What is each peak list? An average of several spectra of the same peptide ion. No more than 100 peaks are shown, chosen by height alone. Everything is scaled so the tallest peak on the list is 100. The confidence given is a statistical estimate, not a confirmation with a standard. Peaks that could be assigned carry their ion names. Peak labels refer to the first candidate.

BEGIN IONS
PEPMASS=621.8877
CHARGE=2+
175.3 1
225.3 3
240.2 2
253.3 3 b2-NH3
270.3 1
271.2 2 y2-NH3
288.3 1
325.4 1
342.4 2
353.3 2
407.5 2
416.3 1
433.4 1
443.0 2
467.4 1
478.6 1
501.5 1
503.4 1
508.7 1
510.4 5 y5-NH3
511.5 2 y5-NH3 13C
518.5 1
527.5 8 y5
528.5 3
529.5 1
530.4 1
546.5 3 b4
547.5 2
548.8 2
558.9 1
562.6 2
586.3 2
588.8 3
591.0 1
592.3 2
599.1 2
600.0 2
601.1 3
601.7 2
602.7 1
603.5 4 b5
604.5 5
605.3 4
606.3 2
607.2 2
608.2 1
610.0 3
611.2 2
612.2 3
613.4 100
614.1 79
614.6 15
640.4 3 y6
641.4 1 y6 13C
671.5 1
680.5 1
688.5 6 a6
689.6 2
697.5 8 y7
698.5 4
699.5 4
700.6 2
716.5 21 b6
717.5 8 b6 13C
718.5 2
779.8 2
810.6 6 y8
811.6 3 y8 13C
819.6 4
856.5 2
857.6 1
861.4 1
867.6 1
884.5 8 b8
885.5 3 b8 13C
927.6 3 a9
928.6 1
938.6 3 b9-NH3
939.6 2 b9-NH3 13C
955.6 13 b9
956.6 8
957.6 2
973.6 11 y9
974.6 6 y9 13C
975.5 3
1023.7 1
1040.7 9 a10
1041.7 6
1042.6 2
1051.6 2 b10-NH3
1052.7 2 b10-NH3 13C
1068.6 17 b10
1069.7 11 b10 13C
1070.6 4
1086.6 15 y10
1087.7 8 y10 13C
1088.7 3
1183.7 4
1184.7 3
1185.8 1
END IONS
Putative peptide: RLYLGLPAALR - 0.99
Elemental formula: C58H99N17O13 | Calculated mass: 1241.7608 Da | Explained intensity: 37% | Source protein: Solute carrier organic anion transporter family member 1A4 (Slco1a4, O35913) | Position in protein: 598-608 | Organism: Rattus norvegicus

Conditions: The material is from Rattus norvegicus. The spectra were recorded with CID fragmentation. Fragments were measured at unit resolution, so match them within 0.5 m/z.